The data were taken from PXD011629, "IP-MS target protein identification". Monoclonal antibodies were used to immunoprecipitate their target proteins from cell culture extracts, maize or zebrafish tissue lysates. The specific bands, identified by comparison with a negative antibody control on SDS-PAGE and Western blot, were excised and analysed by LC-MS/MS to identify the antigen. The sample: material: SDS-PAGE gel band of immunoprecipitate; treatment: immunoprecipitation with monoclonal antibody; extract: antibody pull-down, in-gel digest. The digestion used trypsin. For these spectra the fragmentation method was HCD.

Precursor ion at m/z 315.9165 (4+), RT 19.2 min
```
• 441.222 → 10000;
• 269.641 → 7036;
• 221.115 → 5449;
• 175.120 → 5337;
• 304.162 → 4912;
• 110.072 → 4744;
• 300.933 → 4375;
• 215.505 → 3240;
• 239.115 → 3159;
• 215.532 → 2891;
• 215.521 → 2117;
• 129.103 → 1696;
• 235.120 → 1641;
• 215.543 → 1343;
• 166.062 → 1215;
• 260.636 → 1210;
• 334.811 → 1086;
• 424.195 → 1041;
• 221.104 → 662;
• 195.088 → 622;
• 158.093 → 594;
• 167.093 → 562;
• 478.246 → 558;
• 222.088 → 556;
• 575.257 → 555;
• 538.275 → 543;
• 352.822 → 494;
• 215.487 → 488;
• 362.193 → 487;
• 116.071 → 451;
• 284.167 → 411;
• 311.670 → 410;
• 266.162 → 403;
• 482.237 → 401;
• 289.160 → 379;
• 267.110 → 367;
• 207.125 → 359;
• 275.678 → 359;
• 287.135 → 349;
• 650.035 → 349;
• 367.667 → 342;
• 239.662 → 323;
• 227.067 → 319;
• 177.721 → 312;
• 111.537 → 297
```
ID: THKLQDPHER
How sure: 0.99
Formula: C53H85N19O17
Calculated monoisotopic mass: 1259.6371 Da
Precursor error: -0.1 ppm
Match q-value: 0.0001
Precursor neutral mass: 1259.637 Da
Residues whose order the peaks leave open: T1-H2, K3-D6
Fragment assignments: 110.072 (imm(H)), 158.093 (y1-NH3), 175.120 (y1), 207.125 (internal PH-CO), 221.104 (b2-H2O), 221.115 (y3 2+), 235.120 (internal PH), 239.115 (b2), 260.636 (y4-H2O 2+), 266.162 (internal HK), 267.110 (internal HE), 269.641 (y4 2+), 287.135 (y2-NH3), 304.162 (y2), 362.193 (b6 2+), 424.195 (y3-NH3), 441.222 (y3), 538.275 (y4)